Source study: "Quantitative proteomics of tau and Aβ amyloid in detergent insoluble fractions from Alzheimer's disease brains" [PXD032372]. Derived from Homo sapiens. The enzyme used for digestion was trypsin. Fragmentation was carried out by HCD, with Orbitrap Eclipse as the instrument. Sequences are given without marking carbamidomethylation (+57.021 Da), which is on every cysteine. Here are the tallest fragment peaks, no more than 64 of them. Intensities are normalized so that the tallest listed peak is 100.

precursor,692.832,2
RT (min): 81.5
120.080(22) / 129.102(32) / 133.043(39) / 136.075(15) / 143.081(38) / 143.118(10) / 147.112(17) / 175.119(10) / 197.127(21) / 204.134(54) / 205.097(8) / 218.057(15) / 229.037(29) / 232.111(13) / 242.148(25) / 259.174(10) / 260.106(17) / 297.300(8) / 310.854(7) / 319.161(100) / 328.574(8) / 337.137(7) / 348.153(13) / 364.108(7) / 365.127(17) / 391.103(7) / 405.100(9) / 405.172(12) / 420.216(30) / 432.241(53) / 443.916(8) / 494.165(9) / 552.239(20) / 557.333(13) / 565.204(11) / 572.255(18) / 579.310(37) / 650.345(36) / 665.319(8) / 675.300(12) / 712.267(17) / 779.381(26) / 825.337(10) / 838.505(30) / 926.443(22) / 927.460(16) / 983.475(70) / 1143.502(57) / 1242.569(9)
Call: AAVCGFEAFIN[+0.9840]GK, high
Mods: deamidation on N11 | Elemental formula: C62H93N15O19S | Theoretical neutral mass: 1383.6493 Da | Bonds covered: 11 of 12 | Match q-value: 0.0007 | Species: Homo sapiens | Residues the ladder does not order: none
Identified fragments: 120.080 -> imm. F | 129.102 -> y1-H2O | 133.043 -> imm. C(cam) | 143.081 -> b2 | 147.112 -> y1 | 204.134 -> y2 | 205.097 -> internal GF | 218.057 -> internal CG | 232.111 -> internal VC-CO | 242.148 -> b3 | 260.106 -> internal VC | 319.161 -> y3 | 348.153 -> internal FEA | 365.127 -> internal CGF | 405.172 -> internal GFEA | 432.241 -> y4 | 494.165 -> internal CGFE | 572.255 -> y10^2 | 579.310 -> y5 | 650.345 -> y6 | 779.381 -> y7 | 926.443 -> y8 | 983.475 -> y9 | 1143.502 -> y10 | 1242.569 -> y11